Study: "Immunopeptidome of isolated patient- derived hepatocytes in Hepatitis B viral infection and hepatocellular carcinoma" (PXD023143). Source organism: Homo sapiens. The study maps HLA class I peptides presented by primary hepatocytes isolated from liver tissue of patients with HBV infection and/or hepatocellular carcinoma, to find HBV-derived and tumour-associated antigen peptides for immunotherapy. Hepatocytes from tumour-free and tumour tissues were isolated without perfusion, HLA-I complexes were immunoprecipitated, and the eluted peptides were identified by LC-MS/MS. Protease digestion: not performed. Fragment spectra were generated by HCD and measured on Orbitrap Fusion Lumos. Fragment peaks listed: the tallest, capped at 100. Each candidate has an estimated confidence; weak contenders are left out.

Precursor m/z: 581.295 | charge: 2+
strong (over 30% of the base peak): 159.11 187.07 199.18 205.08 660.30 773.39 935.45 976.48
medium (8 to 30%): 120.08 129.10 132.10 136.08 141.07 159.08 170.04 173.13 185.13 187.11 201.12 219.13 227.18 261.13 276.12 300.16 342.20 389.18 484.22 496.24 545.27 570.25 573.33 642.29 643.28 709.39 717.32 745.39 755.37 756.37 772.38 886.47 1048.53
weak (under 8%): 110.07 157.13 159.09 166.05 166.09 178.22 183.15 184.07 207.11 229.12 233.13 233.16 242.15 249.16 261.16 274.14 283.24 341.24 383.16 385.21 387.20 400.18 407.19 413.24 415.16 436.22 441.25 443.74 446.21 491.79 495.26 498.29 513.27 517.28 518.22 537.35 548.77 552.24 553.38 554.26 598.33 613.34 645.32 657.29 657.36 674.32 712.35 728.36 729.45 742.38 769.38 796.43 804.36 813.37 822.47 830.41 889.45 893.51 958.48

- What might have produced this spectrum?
  * M(ox)LQGVDLLADA [99%]

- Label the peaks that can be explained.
  187.07 (y2-H2O), 205.08 (y2), 233.13 (a2), 261.13 (b2), 276.12 (y3), 300.16 (int(LAD)), 342.20 (int(DLL)), 385.21 (int(GVDL)), 389.18 (b3), 400.18 (int(QGVD)), 413.24 (int(DLLA)), 446.21 (b4), 517.28 (a5), 545.27 (b5), 642.29 (b6-H2O), 643.28 (b6-NH3), 660.30 (b6), 709.39 (b7-CH4SO), 745.39 (a7), 755.37 (b7-H2O), 756.37 (b7-NH3), 773.39 (b7), 822.47 (b8-CH4SO), 886.47 (b8), 893.51 (b9-CH4SO)

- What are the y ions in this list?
  y2 and y3.